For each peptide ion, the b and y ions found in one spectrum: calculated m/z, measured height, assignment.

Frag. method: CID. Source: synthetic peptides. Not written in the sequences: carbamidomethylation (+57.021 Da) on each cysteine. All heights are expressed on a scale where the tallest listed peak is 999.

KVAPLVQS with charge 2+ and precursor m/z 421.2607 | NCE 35
368.739 (999) (b7++)
543.314 (789) (y5)
299.208 (659) (b3)
608.413 (629) (b6)
304.710 (430) (b6++)
736.472 (400) (b7)
234.108 (250) (y2)
509.345 (250) (b5)
228.171 (100) (b2)
614.351 (70) (y6)
333.177 (60) (y3)
198.634 (20) (b4++)
396.261 (20) (b4)
446.261 (10) (y4)
713.419 (10) (y7)

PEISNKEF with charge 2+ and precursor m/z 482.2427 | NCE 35
737.383 (999) (y6)
227.103 (759) (b2)
399.703 (759) (b7++)
624.299 (470) (y5)
669.357 (290) (b6)
340.187 (250) (b3)
798.399 (220) (b7)
166.086 (180) (y1)
866.425 (170) (y7)
537.267 (110) (y4)
369.195 (70) (y6++)
427.219 (70) (b4)
541.262 (70) (b5)
423.224 (60) (y3)
295.129 (40) (y2)
312.653 (30) (y5++)
335.182 (20) (b6++)
433.716 (10) (y7++)

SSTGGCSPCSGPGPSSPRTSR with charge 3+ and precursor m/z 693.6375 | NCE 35
721.844 (999) (y14++)
902.397 (911) (y18++)
873.886 (438) (y17++)
952.921 (438) (y19++)
765.360 (368) (y15++)
845.375 (368) (y16++)
550.193 (193) (b6)
521.275 (175) (y10++)
593.302 (140) (y12++)
352.196 (70) (y6++)
444.238 (70) (y8++)
637.225 (53) (b7)
308.680 (35) (y5++)
673.318 (35) (y13++)
1038.362 (35) (b11)
981.340 (18) (b10)

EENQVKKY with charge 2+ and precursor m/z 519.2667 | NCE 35
428.730 (999) (b7++)
310.176 (500) (y2)
501.194 (500) (b4)
438.271 (444) (y3)
390.224 (389) (y6++)
454.745 (389) (y7++)
182.081 (333) (y1)
856.452 (333) (b7)
537.340 (222) (y4)
600.262 (222) (b5)
779.441 (166) (y6)
665.398 (111) (y5)
728.357 (55) (b6)

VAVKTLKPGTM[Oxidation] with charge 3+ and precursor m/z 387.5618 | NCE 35
495.786 (999) (y9++)
531.305 (989) (y10++)
421.175 (310) (y4)
171.113 (240) (b2)
549.270 (240) (y5)
370.755 (160) (b7++)
498.316 (100) (b10++)
166.053 (90) (y1)
612.408 (90) (b6)
763.402 (80) (y7)
446.252 (60) (y8++)
499.324 (50) (b5)
662.354 (40) (y6)
270.181 (30) (b3)
199.642 (20) (b4++)
306.708 (20) (b6++)
398.276 (20) (b4)
267.101 (10) (y2)
324.122 (10) (y3)
331.681 (10) (y6++)
447.792 (10) (b9++)

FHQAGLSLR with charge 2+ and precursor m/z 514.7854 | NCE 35
744.436 (999) (y7)
285.135 (629) (b2)
616.378 (340) (y6)
441.251 (200) (y8++)
413.193 (190) (b3)
545.341 (130) (y5)
175.119 (60) (y1)
484.230 (60) (b4)
375.235 (40) (y3)
488.319 (30) (y4)
654.336 (30) (b6)
854.452 (20) (b8)
288.203 (10) (y2)
541.252 (10) (b5)

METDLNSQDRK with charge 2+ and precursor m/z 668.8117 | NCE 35
538.770 (999) (y9++)
860.458 (771) (y7)
747.374 (742) (y6)
303.214 (642) (y2)
633.331 (500) (y5)
1076.533 (428) (y9)
1034.410 (371) (b9)
477.165 (285) (b4)
975.485 (271) (y8)
261.090 (257) (b2)
430.733 (214) (y7++)
603.291 (200) (y10++)
1190.511 (171) (b10)
488.246 (143) (y8++)
590.249 (143) (b5)
546.299 (128) (y4)
362.138 (100) (b3)
418.241 (86) (y3)
704.292 (71) (b6)
1205.576 (57) (y10)
595.759 (43) (b10++)
791.324 (43) (b7)
374.191 (29) (y6++)
919.383 (14) (b8)

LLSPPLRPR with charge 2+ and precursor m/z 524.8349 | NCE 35
368.235 (999) (y6++)
411.751 (839) (y7++)
735.462 (190) (y6)
621.397 (160) (b6)
822.494 (150) (y7)
638.410 (140) (y5)
468.293 (130) (y8++)
272.172 (110) (y2)
319.708 (110) (y5++)
175.119 (80) (y1)
227.175 (80) (b2)
411.260 (70) (b4)
777.498 (70) (b7)
508.313 (60) (b5)
314.207 (50) (b3)
874.551 (50) (b8)
428.273 (20) (y3)
541.357 (20) (y4)
437.779 (10) (b8++)

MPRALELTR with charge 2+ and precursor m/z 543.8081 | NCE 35
698.365 (999) (b6)
389.251 (754) (y3)
429.761 (673) (y7++)
702.414 (662) (y6)
912.497 (418) (b8)
811.449 (387) (b7)
175.119 (285) (y1)
478.288 (214) (y8++)
631.377 (204) (y5)
518.293 (184) (y4)
385.202 (143) (b3)
569.323 (122) (b5)
276.167 (102) (y2)
456.239 (102) (b4)
259.650 (82) (y4++)
349.686 (61) (b6++)
228.623 (31) (b4++)
229.101 (31) (b2)
285.165 (31) (b5++)
316.192 (31) (y5++)
406.228 (31) (b7++)
858.516 (31) (y7)
955.568 (20) (y8)

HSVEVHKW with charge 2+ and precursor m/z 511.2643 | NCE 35
409.219 (999) (b7++)
689.337 (200) (b6)
333.192 (137) (y2)
225.098 (126) (b2)
797.430 (116) (y6)
453.209 (84) (b4)
884.462 (84) (y7)
552.278 (63) (b5)
569.319 (63) (y4)
345.172 (42) (b6++)
470.251 (42) (y3)
698.362 (42) (y5)
442.735 (32) (y7++)
817.432 (32) (b7)
205.097 (21) (y1)
324.167 (11) (b3)

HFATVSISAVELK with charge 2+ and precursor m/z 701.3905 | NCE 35
1117.646 (999) (y11)
846.493 (380) (y8)
285.135 (350) (b2)
1046.609 (330) (y10)
1264.715 (260) (y12)
945.562 (180) (y9)
1142.584 (150) (b11)
646.377 (120) (y6)
556.288 (100) (b5)
759.461 (70) (y7)
1013.541 (70) (b10)
356.172 (50) (b3)
914.473 (50) (b9)
1255.668 (50) (b12)
260.197 (40) (y2)
457.219 (40) (b4)
559.345 (40) (y5)
756.404 (40) (b7)
389.239 (30) (y3)
488.308 (30) (y4)
507.274 (30) (b10++)
643.320 (30) (b6)
843.436 (30) (b8)
571.796 (10) (b11++)
632.861 (10) (y12++)

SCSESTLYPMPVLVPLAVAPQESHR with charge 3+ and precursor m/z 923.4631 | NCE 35
1002.540 (999) (y18++)
1204.643 (380) (y11)
806.962 (190) (y15++)
1059.082 (180) (y19++)
753.364 (90) (y6)
765.308 (80) (b7)
824.401 (80) (y7)
1109.606 (80) (y20++)
1153.122 (70) (y21++)
602.825 (50) (y11++)
1261.160 (40) (y23++)
1303.712 (40) (y12)
872.482 (30) (y16++)
464.145 (20) (b4)
652.224 (20) (b6)
994.506 (20) (y9)
1217.644 (20) (y22++)
1564.739 (20) (b14)
1156.465 (10) (b10)
1416.796 (10) (y13)